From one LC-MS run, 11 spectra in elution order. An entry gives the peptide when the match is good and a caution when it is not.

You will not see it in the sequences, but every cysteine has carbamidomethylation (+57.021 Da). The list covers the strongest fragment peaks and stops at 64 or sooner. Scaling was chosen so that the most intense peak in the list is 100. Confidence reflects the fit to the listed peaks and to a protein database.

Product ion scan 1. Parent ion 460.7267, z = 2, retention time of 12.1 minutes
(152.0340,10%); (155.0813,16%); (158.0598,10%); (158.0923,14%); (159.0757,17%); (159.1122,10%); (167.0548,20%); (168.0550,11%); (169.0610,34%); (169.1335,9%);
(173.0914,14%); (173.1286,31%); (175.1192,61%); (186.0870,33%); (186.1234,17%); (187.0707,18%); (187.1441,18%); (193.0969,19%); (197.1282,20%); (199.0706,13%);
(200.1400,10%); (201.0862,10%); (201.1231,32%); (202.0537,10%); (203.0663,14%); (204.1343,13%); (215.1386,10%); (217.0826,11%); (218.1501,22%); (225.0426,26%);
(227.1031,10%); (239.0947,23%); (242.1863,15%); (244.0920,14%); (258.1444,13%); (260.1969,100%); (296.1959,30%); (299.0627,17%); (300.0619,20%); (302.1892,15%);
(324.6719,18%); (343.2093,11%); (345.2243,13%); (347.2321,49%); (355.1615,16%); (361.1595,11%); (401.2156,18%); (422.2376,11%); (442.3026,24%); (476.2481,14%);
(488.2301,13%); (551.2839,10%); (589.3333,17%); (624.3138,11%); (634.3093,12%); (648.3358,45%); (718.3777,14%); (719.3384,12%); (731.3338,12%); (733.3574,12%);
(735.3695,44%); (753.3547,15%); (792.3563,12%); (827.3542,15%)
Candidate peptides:
1. GQSPEQFK	75%
Assigned peaks:
  158.0923 a2
  169.0610 b2-NH3
  186.0870 b2
  324.6719 y5++
  422.2376 y3
  551.2839 y4
  648.3358 y5
  735.3695 y6

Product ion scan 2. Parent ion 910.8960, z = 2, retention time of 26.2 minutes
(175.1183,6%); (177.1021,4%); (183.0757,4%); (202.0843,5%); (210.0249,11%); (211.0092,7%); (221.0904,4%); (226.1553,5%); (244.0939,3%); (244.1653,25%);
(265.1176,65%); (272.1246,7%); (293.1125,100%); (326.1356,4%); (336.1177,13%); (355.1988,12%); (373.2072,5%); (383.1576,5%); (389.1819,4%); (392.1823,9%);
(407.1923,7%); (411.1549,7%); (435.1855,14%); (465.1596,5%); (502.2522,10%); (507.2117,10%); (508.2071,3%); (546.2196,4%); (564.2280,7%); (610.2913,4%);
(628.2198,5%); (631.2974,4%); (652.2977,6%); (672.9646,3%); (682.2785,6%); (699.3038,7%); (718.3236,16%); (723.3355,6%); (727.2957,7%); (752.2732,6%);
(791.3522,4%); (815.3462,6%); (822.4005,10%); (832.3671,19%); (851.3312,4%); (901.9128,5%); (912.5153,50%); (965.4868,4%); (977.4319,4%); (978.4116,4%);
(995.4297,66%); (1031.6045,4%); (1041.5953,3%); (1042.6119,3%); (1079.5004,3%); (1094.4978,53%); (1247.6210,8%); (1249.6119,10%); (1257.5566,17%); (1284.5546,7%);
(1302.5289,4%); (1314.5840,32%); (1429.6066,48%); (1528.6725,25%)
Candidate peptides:
1. YEVDGYVYNSEEEPK	99%
Precursor mass error: -0.8 ppm
Assigned peaks:
  221.0904 int(GY)
  226.1553 y2-H2O
  244.1653 y2
  265.1176 a2
  272.1246 int(VDG)
  293.1125 b2
  336.1177 int(DGY)
  355.1988 y3-H2O
  373.2072 y3
  392.1823 b3
  435.1855 int(VDGY)
  502.2522 y4
  507.2117 b4
  546.2196 b5-H2O
  564.2280 b5
  631.2974 y5
  718.3236 y6
  727.2957 b6
  815.3462 y7-NH3
  832.3671 y7
  978.4116 y8-NH3
  995.4297 y8
  1094.4978 y9
  1257.5566 y10
  1314.5840 y11
  1429.6066 y12
  1528.6725 y13

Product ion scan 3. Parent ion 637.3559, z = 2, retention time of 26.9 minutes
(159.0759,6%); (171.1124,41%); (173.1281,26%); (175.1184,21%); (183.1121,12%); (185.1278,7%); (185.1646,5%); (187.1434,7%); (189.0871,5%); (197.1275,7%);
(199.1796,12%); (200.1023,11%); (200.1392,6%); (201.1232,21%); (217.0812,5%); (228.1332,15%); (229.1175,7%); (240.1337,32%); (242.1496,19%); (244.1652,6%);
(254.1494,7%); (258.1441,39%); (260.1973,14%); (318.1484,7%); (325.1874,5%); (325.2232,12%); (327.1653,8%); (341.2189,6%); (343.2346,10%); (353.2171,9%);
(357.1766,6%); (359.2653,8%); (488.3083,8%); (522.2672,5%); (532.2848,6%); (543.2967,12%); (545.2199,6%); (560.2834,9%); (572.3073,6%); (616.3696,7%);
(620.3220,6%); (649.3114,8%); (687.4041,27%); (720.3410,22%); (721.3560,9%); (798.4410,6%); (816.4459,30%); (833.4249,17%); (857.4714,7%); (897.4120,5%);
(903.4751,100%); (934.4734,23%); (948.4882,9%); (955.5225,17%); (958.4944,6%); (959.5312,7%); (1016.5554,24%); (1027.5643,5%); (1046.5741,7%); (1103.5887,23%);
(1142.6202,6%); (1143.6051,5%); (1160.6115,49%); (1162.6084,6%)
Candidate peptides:
1. IGSLSEAREALK	90%
Precursor mass error: -5.1 ppm
Assigned peaks:
  171.1124 b2
  185.1278 int(AL)
  217.0812 int(SE)
  240.1337 b3-H2O
  258.1441 b3
  260.1973 y2
  353.2171 b4-H2O
  543.2967 y10-H2O++
  616.3696 y5
  687.4041 y6
  798.4410 y7-H2O
  816.4459 y7
  903.4751 y8
  1016.5554 y9
  1103.5887 y10
  1160.6115 y11

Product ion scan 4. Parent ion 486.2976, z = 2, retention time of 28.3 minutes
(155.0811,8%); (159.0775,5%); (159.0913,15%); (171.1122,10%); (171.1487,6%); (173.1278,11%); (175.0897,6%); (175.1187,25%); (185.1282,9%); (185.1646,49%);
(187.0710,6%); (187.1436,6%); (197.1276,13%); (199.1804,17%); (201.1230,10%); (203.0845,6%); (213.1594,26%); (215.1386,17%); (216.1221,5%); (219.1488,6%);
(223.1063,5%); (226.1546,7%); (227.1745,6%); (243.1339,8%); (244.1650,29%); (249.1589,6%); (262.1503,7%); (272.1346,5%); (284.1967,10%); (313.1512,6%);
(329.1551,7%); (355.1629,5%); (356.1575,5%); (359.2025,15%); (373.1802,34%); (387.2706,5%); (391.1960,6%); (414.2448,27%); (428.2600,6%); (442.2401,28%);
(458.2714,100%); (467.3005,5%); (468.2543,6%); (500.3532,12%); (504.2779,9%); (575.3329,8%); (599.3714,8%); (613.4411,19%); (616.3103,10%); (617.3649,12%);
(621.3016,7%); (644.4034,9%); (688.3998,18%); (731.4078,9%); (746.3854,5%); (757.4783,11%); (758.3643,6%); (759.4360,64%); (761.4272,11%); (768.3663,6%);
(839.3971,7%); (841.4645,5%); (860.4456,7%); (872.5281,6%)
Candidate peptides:
1. VLAALLESR	99%
Precursor mass error: -0.5 ppm
Assigned peaks:
  175.1187 y1
  185.1646 a2
  213.1594 b2
  262.1503 y2
  284.1967 b3
  373.1802 y3-H2O
  391.1960 y3
  504.2779 y4
  617.3649 y5
  688.3998 y6
  759.4360 y7
  872.5281 y8

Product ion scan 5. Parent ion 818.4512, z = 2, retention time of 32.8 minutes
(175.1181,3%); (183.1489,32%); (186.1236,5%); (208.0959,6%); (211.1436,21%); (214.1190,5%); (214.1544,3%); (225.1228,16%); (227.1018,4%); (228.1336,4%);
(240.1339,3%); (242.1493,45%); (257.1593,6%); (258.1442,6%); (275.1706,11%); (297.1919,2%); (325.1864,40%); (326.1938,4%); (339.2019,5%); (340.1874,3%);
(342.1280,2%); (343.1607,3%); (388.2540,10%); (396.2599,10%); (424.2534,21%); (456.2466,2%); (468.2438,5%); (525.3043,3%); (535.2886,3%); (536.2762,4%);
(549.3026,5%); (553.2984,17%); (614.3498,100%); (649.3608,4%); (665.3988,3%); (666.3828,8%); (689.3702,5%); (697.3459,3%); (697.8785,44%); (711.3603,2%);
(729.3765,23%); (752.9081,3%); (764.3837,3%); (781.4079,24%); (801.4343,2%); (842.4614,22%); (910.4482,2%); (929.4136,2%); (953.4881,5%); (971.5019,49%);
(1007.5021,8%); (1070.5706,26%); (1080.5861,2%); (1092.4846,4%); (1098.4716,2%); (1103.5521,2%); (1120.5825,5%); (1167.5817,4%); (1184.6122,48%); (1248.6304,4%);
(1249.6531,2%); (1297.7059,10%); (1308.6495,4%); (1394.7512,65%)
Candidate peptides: none found

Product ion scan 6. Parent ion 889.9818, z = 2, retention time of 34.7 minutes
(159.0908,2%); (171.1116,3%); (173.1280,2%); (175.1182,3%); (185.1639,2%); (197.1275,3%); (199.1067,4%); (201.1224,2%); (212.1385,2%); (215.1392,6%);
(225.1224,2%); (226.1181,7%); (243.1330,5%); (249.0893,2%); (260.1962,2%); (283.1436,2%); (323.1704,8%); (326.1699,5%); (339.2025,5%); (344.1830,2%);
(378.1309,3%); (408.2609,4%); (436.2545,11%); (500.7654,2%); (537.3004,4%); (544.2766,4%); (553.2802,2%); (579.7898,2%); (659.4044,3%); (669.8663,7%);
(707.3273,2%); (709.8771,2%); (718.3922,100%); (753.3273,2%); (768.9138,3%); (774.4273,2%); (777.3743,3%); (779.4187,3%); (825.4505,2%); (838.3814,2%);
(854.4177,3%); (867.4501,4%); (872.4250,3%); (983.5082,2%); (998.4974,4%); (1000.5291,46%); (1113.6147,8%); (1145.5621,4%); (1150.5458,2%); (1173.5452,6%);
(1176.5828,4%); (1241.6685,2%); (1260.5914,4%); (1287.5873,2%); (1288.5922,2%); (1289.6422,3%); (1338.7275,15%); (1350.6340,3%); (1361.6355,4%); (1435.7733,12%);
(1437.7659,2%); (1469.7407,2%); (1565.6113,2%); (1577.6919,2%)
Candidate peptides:
1. EITPPQIPEDLNTAIK	99%
Precursor mass error: +1.6 ppm
Assigned peaks:
  171.1116 int(TP-CO)
  199.1067 int(TP)
  215.1392 a2
  225.1224 b2-H2O
  226.1181 int(PQ)
  243.1330 b2
  260.1962 y2
  323.1704 int(PPQ)
  326.1699 b3-H2O
  339.2025 int(PQI)
  344.1830 b3
  436.2545 int(PPQI)
  500.7654 y9++
  659.4044 y6
  669.8663 y12++
  709.8771 y13-NH3++
  718.3922 y13++
  768.9138 y14++
  774.4273 y7
  779.4187 b7
  825.4505 y15++
  983.5082 y9-NH3
  1000.5291 y9
  1113.6147 y10
  1241.6685 y11
  1338.7275 y12
  1435.7733 y13

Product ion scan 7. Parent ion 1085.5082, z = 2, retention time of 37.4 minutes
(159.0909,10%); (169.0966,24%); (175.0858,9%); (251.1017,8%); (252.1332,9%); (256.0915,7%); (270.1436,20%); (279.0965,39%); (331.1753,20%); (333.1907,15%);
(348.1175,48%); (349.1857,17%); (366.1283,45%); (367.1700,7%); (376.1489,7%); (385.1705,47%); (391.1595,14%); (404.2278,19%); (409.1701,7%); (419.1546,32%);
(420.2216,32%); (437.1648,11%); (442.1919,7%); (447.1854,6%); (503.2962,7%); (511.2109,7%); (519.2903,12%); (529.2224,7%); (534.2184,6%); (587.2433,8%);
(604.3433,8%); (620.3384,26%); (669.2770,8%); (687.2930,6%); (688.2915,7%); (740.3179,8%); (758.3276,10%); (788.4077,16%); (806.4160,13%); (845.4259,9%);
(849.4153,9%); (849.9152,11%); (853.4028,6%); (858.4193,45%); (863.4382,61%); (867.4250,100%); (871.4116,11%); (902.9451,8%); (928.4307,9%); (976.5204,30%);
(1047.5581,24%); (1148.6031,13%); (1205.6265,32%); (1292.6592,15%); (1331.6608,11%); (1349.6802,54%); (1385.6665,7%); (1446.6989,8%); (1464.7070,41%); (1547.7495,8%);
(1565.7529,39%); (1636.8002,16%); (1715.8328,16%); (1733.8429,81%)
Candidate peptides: unassigned

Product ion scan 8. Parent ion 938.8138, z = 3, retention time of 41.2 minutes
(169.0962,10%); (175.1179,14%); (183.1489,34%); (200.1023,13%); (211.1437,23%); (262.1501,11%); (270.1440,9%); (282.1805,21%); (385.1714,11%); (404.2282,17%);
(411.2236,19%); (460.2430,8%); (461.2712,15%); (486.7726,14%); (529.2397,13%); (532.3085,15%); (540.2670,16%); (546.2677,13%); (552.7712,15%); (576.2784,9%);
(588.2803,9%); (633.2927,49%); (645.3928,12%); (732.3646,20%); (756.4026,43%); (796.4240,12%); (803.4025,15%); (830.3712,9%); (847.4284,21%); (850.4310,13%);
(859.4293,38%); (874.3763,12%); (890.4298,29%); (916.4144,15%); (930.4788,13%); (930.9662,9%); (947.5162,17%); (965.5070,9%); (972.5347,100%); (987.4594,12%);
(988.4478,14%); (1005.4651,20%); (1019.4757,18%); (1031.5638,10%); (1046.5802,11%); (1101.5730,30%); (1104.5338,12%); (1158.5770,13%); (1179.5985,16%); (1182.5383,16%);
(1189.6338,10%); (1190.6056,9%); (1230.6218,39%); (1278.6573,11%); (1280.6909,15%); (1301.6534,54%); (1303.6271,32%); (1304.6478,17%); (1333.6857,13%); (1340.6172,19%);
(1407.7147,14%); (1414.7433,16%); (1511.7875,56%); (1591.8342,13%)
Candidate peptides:
1. FNGNISDVSAVAQPLAEEPTEIASNIK	98%
Precursor mass error: +4.0 ppm
Assigned peaks:
  183.1489 int(PL-CO)
  200.1023 int(AQ)
  211.1437 int(PL)
  282.1805 int(PLA)
  411.2236 int(PLAE)
  461.2712 y4
  486.7726 y9++
  529.2397 b5-NH3
  532.3085 y5
  540.2670 int(PLAEE)
  546.2677 b5
  633.2927 b6
  645.3928 y6
  756.4026 y14++
  830.3712 b8-NH3
  847.4284 y16-NH3++
  916.4144 b9-H2O
  972.5347 y9
  987.4594 b10-H2O
  988.4478 b10-NH3
  1005.4651 b10
  1101.5730 y10
  1104.5338 b11
  1230.6218 y11
  1301.6534 y12
  1303.6271 b13
  1407.7147 precursor++
  1414.7433 y13
  1511.7875 y14

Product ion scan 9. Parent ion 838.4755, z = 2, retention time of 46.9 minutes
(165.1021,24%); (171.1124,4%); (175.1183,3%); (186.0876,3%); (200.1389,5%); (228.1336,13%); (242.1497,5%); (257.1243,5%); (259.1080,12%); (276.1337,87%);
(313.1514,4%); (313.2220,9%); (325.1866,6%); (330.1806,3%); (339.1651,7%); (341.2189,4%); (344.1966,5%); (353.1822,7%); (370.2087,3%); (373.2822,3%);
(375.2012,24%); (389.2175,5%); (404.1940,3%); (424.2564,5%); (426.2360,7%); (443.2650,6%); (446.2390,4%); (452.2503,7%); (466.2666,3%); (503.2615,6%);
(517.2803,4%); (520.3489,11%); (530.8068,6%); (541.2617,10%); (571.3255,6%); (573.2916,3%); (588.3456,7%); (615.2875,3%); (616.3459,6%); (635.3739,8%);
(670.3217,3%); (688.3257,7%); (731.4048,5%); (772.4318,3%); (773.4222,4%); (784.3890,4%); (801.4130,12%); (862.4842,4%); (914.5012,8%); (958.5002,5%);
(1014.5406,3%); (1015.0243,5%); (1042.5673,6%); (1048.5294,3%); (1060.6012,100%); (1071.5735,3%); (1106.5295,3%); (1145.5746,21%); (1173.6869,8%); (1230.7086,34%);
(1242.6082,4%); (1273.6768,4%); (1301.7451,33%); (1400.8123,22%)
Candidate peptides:
1. FQVAGLPTNIDFLIK	99%
Precursor mass error: +1.2 ppm
Assigned peaks:
  171.1124 int(VA)
  200.1389 int(QV-CO)
  228.1336 int(QV)
  242.1497 int(AGL)
  259.1080 b2-NH3
  276.1337 b2
  313.1514 int(PTN)
  341.2189 int(VAGL)
  373.2822 y3
  375.2012 b3
  426.2360 int(LPTN)
  446.2390 b4
  503.2615 b5
  520.3489 y4
  530.8068 y9++
  541.2617 int(PTNID)
  588.3456 a6
  616.3459 b6
  635.3739 y5
  688.3257 int(PTNIDF)
  1060.6012 y9
  1173.6869 y10
  1230.7086 y11
  1301.7451 y12
  1400.8123 y13

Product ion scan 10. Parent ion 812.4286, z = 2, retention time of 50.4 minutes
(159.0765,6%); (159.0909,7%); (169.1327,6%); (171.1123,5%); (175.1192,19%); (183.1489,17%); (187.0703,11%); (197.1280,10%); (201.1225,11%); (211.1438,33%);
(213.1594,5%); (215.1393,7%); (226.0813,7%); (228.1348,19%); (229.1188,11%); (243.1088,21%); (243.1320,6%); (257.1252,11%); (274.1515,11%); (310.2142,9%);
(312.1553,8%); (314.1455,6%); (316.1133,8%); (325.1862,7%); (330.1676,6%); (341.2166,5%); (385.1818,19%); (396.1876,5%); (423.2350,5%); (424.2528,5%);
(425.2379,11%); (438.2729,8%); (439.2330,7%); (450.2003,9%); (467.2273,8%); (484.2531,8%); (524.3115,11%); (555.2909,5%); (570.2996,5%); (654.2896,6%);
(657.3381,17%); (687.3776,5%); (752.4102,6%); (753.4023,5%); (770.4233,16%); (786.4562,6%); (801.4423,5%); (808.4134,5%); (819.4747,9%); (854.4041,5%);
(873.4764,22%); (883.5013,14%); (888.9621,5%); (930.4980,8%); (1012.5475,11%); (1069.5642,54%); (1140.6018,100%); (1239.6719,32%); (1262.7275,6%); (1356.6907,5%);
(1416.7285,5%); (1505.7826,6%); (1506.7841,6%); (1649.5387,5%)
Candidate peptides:
1. AANQVAGEILSFFTR	99%
Precursor mass error: +0.6 ppm
Assigned peaks:
  159.0765 int(GE-CO)
  171.1123 int(VA)
  175.1192 y1
  187.0703 int(GE)
  201.1225 int(LS)
  215.1393 int(EI-CO)
  228.1348 int(QV)
  243.1088 int(NQ)
  243.1320 int(EI)
  257.1252 b3
  314.1455 int(ANQ)
  385.1818 b4
  423.2350 y3
  467.2273 b5-NH3
  484.2531 b5
  555.2909 b6
  570.2996 y4
  657.3381 y5
  752.4102 y6-H2O
  753.4023 y6-NH3
  770.4233 y6
  883.5013 y7
  1012.5475 y8
  1069.5642 y9
  1140.6018 y10
  1239.6719 y11

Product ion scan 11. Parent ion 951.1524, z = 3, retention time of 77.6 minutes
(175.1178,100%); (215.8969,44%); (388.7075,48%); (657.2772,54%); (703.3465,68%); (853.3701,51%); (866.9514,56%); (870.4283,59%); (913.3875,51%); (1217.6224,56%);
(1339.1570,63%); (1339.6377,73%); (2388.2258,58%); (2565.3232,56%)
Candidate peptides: unidentified

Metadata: Source species: Nicotiana benthamiana. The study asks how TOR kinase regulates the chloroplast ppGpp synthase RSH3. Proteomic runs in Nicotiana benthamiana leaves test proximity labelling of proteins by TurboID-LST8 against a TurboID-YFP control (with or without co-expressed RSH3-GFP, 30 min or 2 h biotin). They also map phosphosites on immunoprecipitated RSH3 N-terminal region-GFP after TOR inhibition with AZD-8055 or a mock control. Recorded for this sample: material: leaf; treatment: biotin labelling; time: 30 min; extract: streptavidin enrichment of biotinylated proteins. Peptides were produced with trypsin as the protease. Spectra were recorded on Q Exactive using HCD fragmentation.